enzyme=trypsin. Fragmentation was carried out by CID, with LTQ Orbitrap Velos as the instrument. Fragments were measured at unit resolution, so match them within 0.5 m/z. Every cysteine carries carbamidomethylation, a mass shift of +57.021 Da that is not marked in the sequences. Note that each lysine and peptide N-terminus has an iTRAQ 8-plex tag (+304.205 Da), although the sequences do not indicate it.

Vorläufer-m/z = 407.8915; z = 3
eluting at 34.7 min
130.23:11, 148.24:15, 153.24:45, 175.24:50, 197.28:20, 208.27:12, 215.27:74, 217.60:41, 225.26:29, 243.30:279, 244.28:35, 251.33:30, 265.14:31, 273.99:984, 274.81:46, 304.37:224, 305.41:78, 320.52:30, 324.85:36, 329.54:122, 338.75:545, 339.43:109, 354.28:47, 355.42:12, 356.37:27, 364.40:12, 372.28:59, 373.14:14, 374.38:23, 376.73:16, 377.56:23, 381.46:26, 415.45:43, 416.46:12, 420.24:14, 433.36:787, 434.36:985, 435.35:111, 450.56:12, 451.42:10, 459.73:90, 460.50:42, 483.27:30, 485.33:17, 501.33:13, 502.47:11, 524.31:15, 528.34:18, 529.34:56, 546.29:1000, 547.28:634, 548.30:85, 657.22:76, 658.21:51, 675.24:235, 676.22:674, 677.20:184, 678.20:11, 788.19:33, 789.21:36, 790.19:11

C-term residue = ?
Arginine [R].

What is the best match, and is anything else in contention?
{"ELEIEER": "very strong, 99%"}

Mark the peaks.
y1 at 175.24; y4²⁺ at 273.99; y2 at 304.37; y3 at 433.36; b1 at 434.36; b1+i at 435.35; b5²⁺ at 459.73; y4 at 546.29; y5 at 675.24; b3 at 676.22; b3+i at 677.20

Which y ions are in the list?
y1, y2, y3, y4 and y5.

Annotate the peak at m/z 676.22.
Ion b3 is the peak at m/z 676.22: the first 3 residues (ELE), charge 1+.

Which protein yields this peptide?
Eukaryotic translation initiation factor 3 subunit A (Eif3a, Q1JU68, Rattus norvegicus), residues 862 to 868.

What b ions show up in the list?
b1, b3 and b5.